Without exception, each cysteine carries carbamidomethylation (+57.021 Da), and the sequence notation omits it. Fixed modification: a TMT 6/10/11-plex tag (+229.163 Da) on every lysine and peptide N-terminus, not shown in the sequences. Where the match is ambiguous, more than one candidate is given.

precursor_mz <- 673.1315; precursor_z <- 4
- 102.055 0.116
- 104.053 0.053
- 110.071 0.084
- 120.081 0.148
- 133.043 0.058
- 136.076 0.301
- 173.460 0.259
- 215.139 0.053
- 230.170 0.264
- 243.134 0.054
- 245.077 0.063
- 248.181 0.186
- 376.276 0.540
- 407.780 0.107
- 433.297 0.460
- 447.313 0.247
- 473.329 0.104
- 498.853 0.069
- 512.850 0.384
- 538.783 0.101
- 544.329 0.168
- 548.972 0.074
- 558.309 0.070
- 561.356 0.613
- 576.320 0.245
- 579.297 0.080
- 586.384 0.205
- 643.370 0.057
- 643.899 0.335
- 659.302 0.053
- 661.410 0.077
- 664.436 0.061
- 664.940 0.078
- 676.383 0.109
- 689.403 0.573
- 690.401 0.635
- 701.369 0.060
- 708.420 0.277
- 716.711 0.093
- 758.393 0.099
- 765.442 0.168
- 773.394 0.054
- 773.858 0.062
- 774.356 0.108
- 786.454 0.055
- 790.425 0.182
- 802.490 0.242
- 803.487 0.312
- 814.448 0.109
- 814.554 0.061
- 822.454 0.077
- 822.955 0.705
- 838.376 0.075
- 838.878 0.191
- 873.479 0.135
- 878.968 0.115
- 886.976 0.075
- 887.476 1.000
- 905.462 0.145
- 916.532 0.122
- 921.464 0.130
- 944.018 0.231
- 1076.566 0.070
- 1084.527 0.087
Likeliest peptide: KINPIFDENDELIENAK
Reliability: 99%
Modifications: only the fixed ones
Chemical formula: C112[13C]12H200N25[15N]3O37
Calculated mass: 2688.4943 Da
Share of listed intensity explained: 57%
Backbone bonds with an ion: 13 of 16
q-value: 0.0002
Taxon: Homo sapiens
Neutral mass: 2688.497 Da
Order not shown by the fragments: K1-N3, P4-I5
Marked peaks: 887.476 -> b11++, 822.955 -> b10++, 690.401 -> y4, 561.356 -> y3, 376.276 -> y1, 512.850 -> b5++, 643.899 -> b7++, 803.487 -> y5, 708.420 -> b8++, 230.170 -> whole tag, 447.313 -> y2, 944.018 -> b12++, 586.384 -> b6++, 765.442 -> b9++, 544.329 -> y3-NH3, 120.081 -> Imm-F, 102.055 -> Imm-E, 878.968 -> b11-NH3++, 814.448 -> b10-NH3++, 407.780 -> b3++, 245.077 -> int(DE), 814.554 -> b3, 786.454 -> y5-NH3, 243.134 -> int(EL), 215.139 -> int(EL-CO)

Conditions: organism=Homo sapiens. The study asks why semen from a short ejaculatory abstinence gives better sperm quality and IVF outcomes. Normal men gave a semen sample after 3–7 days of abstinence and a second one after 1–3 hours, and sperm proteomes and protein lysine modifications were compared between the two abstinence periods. Experimental condition: material: sperm from semen; clinical group: normal. Protein cleavage by trypsin. MS2 spectra: HCD, acquired on Orbitrap Fusion.